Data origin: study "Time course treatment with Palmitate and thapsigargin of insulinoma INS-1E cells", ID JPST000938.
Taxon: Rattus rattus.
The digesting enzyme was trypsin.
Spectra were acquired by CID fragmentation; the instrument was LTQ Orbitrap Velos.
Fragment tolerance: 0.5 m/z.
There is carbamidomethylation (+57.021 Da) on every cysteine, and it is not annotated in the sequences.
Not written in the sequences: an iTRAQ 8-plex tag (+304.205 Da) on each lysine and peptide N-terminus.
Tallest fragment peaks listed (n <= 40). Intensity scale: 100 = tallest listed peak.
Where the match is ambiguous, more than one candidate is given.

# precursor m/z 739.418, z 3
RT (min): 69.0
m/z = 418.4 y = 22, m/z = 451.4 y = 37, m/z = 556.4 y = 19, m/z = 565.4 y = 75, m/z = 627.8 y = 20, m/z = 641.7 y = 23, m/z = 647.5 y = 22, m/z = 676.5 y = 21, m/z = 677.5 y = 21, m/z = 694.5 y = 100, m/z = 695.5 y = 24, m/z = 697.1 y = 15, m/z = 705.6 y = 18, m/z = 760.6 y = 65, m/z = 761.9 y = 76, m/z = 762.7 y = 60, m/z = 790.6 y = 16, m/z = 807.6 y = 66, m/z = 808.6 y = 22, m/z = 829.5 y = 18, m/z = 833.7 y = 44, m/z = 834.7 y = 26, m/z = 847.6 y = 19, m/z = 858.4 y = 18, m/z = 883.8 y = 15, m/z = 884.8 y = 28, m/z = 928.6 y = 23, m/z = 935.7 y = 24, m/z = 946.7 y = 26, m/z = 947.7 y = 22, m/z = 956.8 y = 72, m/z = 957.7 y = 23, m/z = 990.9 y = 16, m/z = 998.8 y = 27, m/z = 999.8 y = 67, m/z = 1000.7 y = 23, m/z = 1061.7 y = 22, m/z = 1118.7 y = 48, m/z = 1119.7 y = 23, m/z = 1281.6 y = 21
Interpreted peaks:
451.4	y1
565.4	y2
694.5	y3
807.6	y4
935.7	y5
418.4	b1
647.5	b4
760.6	b5
847.6	b6
946.7	b7
1061.7	b8
1118.7	b9
1281.6	b10
641.7	b10 2+
705.6	b11 2+
761.9	b12 2+
883.8	b14 2+
677.5	y3-NH3
790.6	y4-NH3
829.5	b6-H2O
928.6	b7-H2O
676.5	y3-H2O or y9-H2O 2+
695.5	y3 iso1
808.6	y4 iso1
1119.7	b9 iso1
Putative IDs: {"LGTALSVDGYQLENK": "high, 99%"}
Modifications: only the fixed ones
Formula: C84[13C]14H162N24[15N]2O31
Calculated monoisotopic mass: 2215.2310 Da
Bonds covered: 12 of 14
Precursor neutral mass: 2215.232 Da